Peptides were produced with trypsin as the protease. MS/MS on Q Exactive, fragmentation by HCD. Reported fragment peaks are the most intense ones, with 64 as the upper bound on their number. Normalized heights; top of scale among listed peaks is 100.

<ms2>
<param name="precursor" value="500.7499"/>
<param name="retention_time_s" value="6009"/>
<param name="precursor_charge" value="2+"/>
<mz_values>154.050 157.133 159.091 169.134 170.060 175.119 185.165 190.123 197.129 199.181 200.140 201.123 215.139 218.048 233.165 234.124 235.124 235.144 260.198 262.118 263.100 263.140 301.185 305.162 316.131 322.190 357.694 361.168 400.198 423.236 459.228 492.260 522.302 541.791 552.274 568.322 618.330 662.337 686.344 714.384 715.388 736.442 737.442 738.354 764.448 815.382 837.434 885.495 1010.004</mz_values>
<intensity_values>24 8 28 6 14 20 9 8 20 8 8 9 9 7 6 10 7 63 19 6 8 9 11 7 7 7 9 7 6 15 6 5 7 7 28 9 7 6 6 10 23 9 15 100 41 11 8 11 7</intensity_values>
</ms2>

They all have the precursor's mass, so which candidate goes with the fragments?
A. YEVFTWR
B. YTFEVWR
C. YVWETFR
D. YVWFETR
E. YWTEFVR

C = YVWETFR. Tally of matched b and y ions: 3 for A, 2 for B, 7 for C, 5 for D and 2 for E.

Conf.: 99%
Fragment matches:
159.091  imm. W
175.119  y1
235.144  a2
263.140  b2
305.162  y2-NH3
316.131  internal WE
322.190  y2
361.168  y5-NH3(2+)
423.236  y3
552.274  y4
738.354  y5
837.434  y6